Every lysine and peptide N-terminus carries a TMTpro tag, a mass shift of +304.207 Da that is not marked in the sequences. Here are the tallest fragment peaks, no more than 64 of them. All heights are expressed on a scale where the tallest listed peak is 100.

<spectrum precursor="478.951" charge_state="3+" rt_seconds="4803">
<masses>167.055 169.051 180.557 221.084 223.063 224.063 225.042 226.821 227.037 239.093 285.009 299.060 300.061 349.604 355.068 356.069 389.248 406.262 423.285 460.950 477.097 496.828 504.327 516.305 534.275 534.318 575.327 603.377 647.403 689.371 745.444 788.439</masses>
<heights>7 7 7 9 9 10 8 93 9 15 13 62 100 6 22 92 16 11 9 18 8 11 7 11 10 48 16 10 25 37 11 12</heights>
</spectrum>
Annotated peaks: y3 389.248, y4 575.327, y5 689.371, y6 788.439, b1 406.262, b2 534.318, b3 647.403, b2-H2O 516.305
Call: TQIVNWLTR
Conf.: near certain, 99%
Modified residues: only the fixed ones
Elemental formula: C59[13C]7H108N16[15N]2O17
Monoisotopic mass: 1433.8315 Da
Matched intensity: 24%
Bonds covered: 6 of 8
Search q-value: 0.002
Residues whose order the peaks leave open: L7-R9

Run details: The protease here was trypsin. The instrument used was Orbitrap Fusion Lumos.